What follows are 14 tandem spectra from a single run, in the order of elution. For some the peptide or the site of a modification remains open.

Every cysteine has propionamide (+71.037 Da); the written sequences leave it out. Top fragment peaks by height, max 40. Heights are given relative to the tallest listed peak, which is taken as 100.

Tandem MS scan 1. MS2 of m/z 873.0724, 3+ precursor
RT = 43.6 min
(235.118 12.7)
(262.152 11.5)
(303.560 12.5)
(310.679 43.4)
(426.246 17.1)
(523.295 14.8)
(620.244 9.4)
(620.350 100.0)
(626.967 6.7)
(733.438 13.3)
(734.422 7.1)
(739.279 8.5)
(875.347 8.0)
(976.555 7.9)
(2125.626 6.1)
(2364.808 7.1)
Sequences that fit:
1. HPTSYSSDSENQGSYSGVIPPPPGR picked at isotope +1 (0.85)
2. anything else (0.15)
Bond coverage: 7 of 24
Annotation: b2 = 235.118, y5²⁺ = 262.152, y6²⁺ = 310.679, y4 = 426.246, y5 = 523.295, y6 = 620.350, y7 = 733.438, b8 = 875.347, y10 = 976.555

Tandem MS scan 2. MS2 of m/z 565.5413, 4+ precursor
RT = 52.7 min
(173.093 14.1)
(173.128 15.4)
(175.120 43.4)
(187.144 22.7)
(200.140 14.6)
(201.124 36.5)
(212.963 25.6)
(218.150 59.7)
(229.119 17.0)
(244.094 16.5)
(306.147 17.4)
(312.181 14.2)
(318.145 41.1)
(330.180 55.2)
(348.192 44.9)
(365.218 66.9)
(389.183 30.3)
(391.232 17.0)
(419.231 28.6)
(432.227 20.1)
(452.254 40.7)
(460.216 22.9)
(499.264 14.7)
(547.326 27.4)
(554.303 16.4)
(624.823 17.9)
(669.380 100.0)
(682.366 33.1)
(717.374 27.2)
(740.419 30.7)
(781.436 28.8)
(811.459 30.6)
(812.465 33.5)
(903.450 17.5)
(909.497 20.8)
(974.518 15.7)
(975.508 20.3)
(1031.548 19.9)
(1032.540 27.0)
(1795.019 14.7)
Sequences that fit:
1. FLHTYSATAQDLQVQELHR picked at isotope +2 (0.90)
Bond coverage: 7 of 18
Annotation: y1 = 175.120, y2 = 312.181, b4 = 499.264, y4 = 554.303, y10-NH3²⁺ = 624.823, y5 = 682.366, y6 = 781.436, b8-H2O = 903.450, y7 = 909.497

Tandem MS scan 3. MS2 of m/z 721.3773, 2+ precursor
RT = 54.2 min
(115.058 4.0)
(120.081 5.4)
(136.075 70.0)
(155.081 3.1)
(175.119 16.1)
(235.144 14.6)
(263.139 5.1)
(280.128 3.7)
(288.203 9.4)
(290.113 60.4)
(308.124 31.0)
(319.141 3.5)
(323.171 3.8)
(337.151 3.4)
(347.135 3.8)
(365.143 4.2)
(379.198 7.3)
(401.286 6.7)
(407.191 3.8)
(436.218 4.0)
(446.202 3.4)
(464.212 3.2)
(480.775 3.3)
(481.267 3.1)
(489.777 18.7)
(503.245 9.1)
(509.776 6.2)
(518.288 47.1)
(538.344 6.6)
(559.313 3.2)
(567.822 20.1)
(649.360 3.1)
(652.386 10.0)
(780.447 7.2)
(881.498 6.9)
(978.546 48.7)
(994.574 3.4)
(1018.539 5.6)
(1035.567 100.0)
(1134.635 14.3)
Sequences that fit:
1. GSYVGPTQNHILR (0.99)
Precursor mass error: -5.1 ppm | Bond coverage: 11 of 12
Annotation: Imm-Y = 136.075, internal-GP = 155.081, y1 = 175.119, internal-YV-CO = 235.144, internal-YV = 263.139, a3 = 280.128, y2 = 288.203, b3-H2O = 290.113, b3 = 308.124, a4 = 379.198, y3 = 401.286, b4 = 407.191, a5 = 436.218, b5-H2O = 446.202, b5 = 464.212, y8-H2O²⁺ = 480.775, y8-NH3²⁺ = 481.267, y8²⁺ = 489.777, y9-NH3²⁺ = 509.776, y9²⁺ = 518.288, y4 = 538.344, y10-NH3²⁺ = 559.313, y10²⁺ = 567.822, y11²⁺ = 649.360, y5 = 652.386, y6 = 780.447, y7 = 881.498, y8 = 978.546, y9-NH3 = 1018.539, y9 = 1035.567, y10 = 1134.635

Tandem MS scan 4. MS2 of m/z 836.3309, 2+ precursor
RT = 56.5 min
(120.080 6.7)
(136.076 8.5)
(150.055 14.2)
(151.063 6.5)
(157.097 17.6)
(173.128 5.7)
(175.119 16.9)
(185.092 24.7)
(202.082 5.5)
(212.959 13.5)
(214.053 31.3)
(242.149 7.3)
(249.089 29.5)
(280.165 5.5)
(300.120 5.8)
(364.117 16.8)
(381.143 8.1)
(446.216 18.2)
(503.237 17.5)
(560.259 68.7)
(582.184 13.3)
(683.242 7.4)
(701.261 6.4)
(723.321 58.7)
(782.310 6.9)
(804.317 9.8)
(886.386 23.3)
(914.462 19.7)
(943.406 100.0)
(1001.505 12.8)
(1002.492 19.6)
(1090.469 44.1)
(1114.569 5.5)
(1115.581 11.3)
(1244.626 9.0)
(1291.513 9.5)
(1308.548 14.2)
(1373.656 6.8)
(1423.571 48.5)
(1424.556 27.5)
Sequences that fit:
1. TM[Oxidation]DW[Dioxidation]FGYYGGPCR (0.90)
Precursor mass error: -1.3 ppm | Bond coverage: 10 of 12
Annotation: Imm-F = 120.080, Imm-Y = 136.076, y1 = 175.119, b2-CH4SO = 185.092, b2 = 249.089, b3-CH4SO = 300.120, b3 = 364.117, y3 = 446.216, y4 = 503.237, y5 = 560.259, b4 = 582.184, y6 = 723.321, y7 = 886.386, y8 = 943.406, y9 = 1090.469, y10-NH3 = 1291.513, y10 = 1308.548, y11 = 1423.571

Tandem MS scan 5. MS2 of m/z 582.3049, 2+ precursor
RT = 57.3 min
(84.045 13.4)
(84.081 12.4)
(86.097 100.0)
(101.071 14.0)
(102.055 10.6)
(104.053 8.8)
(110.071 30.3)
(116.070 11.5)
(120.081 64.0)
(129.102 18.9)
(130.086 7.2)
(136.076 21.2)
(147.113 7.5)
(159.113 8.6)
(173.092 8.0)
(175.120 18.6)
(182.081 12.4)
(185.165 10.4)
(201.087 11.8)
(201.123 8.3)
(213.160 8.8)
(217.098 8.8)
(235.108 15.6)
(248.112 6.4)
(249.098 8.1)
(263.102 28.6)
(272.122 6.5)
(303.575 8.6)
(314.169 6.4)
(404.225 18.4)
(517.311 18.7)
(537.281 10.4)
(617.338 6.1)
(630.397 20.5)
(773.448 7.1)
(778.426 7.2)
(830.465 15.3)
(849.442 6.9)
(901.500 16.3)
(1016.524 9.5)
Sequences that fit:
1. FDAGE[Methyl]LITQR (0.90)
Precursor mass error: -2.6 ppm | Bond coverage: 8 of 9
Annotation: Imm-Q-NH3 = 84.045, Imm-L/I = 86.097, Imm-Q = 101.071, Imm-F = 120.081, internal-GE[Methyl]-CO = 173.092, y1 = 175.120, internal-GE[Methyl] = 201.087, a2 = 235.108, b2 = 263.102, internal-AGE[Methyl] = 272.122, internal-GE[Methyl]L = 314.169, y3 = 404.225, y4 = 517.311, y5 = 630.397, y6 = 773.448, y7 = 830.465, y8 = 901.500, y9 = 1016.524

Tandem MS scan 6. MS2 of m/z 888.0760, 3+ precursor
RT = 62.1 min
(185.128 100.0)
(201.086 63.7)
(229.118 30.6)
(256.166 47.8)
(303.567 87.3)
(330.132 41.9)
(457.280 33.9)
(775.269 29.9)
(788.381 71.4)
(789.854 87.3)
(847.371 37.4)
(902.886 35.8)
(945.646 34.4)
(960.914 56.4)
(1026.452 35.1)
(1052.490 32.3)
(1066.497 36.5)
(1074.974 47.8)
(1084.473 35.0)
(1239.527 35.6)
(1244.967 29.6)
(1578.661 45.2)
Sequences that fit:
1. ALAEEVEVQDGPNE[Methyl]DGEMFMRPGK (0.20)
2. ALAEEVEVQDGPNEDGE[Methyl]MFMRPGK (0.15)
3. anything else (0.65)
Localization is not certain.
Annotation (best match): b2 = 185.128, internal-AE = 201.086, internal-EV = 229.118, b3 = 256.166, y4 = 457.280, y14²⁺ = 789.854, y15²⁺ = 847.371, y16-NH3²⁺ = 902.886, y17²⁺ = 960.914, y9 = 1052.490, b10-H2O = 1066.497, y19²⁺ = 1074.974, y22²⁺ = 1239.527, y14 = 1578.661

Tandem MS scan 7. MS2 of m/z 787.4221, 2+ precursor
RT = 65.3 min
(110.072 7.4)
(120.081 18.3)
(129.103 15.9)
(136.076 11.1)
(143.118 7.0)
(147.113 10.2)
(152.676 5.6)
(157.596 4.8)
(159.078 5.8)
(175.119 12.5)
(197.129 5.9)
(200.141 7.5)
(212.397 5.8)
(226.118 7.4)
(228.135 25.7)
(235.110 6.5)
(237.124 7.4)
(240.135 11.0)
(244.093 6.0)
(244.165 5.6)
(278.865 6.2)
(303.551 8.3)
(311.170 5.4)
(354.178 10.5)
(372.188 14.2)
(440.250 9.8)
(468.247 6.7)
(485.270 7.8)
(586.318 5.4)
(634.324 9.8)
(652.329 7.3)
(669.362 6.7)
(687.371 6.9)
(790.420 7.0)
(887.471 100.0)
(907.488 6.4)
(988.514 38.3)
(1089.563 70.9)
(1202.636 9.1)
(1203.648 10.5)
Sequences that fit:
1. GSLNITTPGVQIW[Dioxidation]R (0.85)
2. anything else (0.15)
Precursor mass error: +2.3 ppm | Bond coverage: 7 of 13
Annotation: y1 = 175.119, internal-LN-CO = 200.141, internal-LN = 228.135, b3-H2O = 240.135, b4-H2O = 354.178, b4 = 372.188, b5-NH3 = 468.247, b5 = 485.270, b6 = 586.318, y4 = 634.324, b7-H2O = 669.362, b7 = 687.371, y6 = 790.420, y7 = 887.471, y8 = 988.514, y9 = 1089.563, y10 = 1202.636, y10+i = 1203.648

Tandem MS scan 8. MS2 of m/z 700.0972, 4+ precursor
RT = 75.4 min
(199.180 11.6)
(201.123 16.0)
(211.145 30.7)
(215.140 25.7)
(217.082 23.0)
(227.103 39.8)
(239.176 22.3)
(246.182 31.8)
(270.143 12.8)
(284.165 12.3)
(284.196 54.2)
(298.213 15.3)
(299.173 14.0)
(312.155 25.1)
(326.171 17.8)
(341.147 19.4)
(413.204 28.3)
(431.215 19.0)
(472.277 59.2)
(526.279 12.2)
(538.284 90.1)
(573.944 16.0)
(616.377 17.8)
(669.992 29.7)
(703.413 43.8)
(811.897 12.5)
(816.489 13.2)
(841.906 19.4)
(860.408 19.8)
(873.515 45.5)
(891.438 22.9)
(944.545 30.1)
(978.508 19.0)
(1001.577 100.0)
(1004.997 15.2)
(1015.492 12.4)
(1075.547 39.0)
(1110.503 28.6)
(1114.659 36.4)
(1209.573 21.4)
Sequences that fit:
1. DTLTISGTPEVTCVVVDVGHDDPEVK picked at isotope +1 (0.90)
Bond coverage: 9 of 25
Annotation: b2 = 217.082, y2 = 246.182, internal-VVV = 298.213, b3-H2O = 312.155, internal-PEV = 326.171, b4-H2O = 413.204, b4 = 431.215, y4 = 472.277, y18³⁺ = 669.992, y15²⁺ = 841.906, y16²⁺ = 891.438, b10 = 1015.492, y10 = 1110.503, y11 = 1209.573

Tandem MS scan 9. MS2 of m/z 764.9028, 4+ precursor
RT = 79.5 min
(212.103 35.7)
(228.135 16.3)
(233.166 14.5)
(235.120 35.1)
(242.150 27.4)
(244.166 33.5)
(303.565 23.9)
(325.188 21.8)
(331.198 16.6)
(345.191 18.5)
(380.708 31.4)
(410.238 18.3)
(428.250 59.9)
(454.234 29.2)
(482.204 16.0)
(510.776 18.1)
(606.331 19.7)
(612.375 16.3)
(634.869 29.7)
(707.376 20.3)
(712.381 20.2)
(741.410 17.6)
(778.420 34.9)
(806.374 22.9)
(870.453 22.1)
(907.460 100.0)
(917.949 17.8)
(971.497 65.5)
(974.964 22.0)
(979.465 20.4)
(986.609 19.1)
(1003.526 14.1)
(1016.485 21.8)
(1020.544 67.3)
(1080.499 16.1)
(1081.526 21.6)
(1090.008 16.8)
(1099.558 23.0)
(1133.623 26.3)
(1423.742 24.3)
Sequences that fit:
1. HGLANLTAELLQQGANPNLQTEEALPSPK picked at isotope +2 (0.90)
Bond coverage: 15 of 28
Annotation: internal-NP = 212.103, internal-NL = 228.135, internal-LQ = 242.150, y2 = 244.166, internal-PNL = 325.188, y3 = 331.198, b7-H2O²⁺ = 345.191, b8-H2O²⁺ = 380.708, y4-H2O = 410.238, y4 = 428.250, b9²⁺ = 454.234, b10²⁺ = 510.776, b6 = 606.331, y6 = 612.375, b7 = 707.376, y13²⁺ = 712.381, y7 = 741.410, b8 = 778.420, y8 = 870.453, b9 = 907.460, y9 = 971.497, b10-NH3 = 1003.526, b10 = 1020.544, y10 = 1099.558, b11 = 1133.623, y13 = 1423.742

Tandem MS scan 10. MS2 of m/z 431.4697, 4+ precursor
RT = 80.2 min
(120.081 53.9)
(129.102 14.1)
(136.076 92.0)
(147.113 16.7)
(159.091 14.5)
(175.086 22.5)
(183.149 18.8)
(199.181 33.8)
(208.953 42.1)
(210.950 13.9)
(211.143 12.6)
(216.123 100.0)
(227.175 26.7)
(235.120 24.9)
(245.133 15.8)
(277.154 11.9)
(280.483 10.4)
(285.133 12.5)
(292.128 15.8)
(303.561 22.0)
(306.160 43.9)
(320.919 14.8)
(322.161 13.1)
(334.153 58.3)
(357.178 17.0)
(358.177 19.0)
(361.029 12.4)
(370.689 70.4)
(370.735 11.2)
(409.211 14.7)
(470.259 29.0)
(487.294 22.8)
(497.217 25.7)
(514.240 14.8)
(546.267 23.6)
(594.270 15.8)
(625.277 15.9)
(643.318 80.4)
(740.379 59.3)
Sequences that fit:
1. FWYQMILPPHFDK picked at isotope +1 (0.99)
Bond coverage: 8 of 12
Annotation: Imm-F = 120.081, y1-H2O = 129.102, Imm-Y = 136.076, y1 = 147.113, Imm-W = 159.091, internal-LP-CO = 183.149, internal-IL-CO = 199.181, internal-LP = 211.143, internal-IL = 227.175, internal-PH = 235.120, internal-MI = 245.133, internal-HF = 285.133, internal-YQ = 292.128, a2 = 306.160, y5²⁺ = 322.161, b2 = 334.153, y6²⁺ = 370.689, y3 = 409.211, b3 = 497.217, y4 = 546.267, internal-PPHFD = 594.270, b4 = 625.277, y5 = 643.318, y6 = 740.379

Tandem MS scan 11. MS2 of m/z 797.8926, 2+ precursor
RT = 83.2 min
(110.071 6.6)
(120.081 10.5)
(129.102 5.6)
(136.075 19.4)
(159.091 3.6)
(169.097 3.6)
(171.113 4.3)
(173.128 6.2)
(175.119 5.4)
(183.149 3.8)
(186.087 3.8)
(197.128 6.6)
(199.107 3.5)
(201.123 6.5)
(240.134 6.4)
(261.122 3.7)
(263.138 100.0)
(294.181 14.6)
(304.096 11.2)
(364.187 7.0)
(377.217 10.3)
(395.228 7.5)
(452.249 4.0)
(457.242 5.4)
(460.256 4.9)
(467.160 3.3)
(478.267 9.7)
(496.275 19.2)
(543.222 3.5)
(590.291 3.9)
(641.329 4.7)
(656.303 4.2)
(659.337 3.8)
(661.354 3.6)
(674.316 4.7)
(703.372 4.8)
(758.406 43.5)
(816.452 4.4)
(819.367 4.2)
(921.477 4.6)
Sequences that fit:
1. GMDLSGIYPPVTTPF (0.90)
Precursor mass error: -2.7 ppm | Bond coverage: 6 of 14
Annotation: Imm-F = 120.081, Imm-Y = 136.075, internal-GI = 171.113, internal-LS-CO = 173.128, internal-PV = 197.128, internal-TP = 199.107, internal-LS = 201.123, internal-YP = 261.122, y2 = 263.138, internal-PPV = 294.181, b3 = 304.096, y3 = 364.187, internal-PPVT = 395.228, internal-YPPV = 457.242, internal-PPVTT = 496.275, b6-H2O = 543.222, b7-H2O = 656.303, y6 = 661.354, b7 = 674.316, y7 = 758.406, b8-H2O = 819.367, y8 = 921.477

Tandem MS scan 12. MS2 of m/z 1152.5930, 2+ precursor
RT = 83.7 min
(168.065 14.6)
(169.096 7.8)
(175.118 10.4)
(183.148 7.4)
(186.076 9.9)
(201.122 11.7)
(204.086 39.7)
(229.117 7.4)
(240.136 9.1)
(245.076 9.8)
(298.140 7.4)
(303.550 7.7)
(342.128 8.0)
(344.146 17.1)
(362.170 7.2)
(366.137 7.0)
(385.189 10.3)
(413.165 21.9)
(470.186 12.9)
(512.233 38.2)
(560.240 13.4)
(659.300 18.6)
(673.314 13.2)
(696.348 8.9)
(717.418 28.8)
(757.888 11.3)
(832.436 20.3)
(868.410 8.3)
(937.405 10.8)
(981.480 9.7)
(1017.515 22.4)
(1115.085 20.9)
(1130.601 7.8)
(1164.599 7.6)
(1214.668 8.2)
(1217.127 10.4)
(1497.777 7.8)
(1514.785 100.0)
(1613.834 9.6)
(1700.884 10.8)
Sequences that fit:
1. EDVFLSVPCILGQN[Deamidated]GISDVVK (0.90)
Precursor mass error: -0.2 ppm | Bond coverage: 9 of 20
Annotation: internal-LS = 201.122, b2 = 245.076, b3 = 344.146, internal-DVF = 362.170, internal-PCI = 385.189, b6-H2O = 673.314, y7 = 717.418, y14²⁺ = 757.888, y8 = 832.436, y10 = 1017.515, y11 = 1130.601, y14 = 1514.785, y15 = 1613.834, y16 = 1700.884

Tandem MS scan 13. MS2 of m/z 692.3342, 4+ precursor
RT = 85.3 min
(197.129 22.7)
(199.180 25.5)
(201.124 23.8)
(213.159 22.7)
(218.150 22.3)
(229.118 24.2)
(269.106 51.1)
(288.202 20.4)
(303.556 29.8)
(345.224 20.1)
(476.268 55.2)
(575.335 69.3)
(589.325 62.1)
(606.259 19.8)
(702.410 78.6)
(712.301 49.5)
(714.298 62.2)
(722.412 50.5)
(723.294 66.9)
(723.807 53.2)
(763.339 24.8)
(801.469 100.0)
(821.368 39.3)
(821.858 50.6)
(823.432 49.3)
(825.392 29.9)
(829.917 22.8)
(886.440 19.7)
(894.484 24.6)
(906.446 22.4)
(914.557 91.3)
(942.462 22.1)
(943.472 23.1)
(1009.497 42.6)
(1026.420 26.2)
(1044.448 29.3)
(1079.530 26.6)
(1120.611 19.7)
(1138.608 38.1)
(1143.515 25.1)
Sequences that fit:
1. MHMFQLHGNDFSPVLDATFVMVAR picked at isotope +3 (0.45)
2. MHMFQLHGN[Deamidated]DFSPVLDATFVMVAR picked at isotope +2 (0.35)
3. MHMFQ[Deamidated]LHGNDFSPVLDATFVMVAR picked at isotope +2 (0.10)
The extra dalton could be deamidation or an isotope peak.
Annotation (best match): b2 = 269.106, y3 = 345.224, y4 = 476.268, y5 = 575.335, b10²⁺ = 606.259, b12-H2O²⁺ = 714.298, y6 = 722.412, b14²⁺ = 821.368, y8 = 894.484, y9 = 1009.497

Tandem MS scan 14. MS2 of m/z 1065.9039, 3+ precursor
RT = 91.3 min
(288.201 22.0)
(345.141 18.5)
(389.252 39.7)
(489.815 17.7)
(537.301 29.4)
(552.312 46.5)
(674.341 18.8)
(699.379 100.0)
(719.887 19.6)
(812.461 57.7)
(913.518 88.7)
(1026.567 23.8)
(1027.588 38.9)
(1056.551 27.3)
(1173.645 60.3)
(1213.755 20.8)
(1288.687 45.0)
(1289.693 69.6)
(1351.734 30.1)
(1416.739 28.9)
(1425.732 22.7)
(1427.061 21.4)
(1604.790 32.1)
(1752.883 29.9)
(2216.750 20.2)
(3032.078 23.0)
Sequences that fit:
1. GVIPSTLGFALADTVFSTQDFLTLFYTLR picked at isotope +2 (0.90)
Bond coverage: 9 of 28
Annotation: y2 = 288.201, internal-TQD = 345.141, y3 = 389.252, b6-H2O = 537.301, y4 = 552.312, y5 = 699.379, y6 = 812.461, y7 = 913.518, y9 = 1173.645, y10 = 1288.687, y10+i = 1289.693, y11 = 1416.739

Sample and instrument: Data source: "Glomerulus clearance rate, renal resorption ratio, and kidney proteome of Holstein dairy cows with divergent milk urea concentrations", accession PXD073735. Sample species: Bos taurus. Digest: trypsin. Spectra were acquired on Q Exactive HF.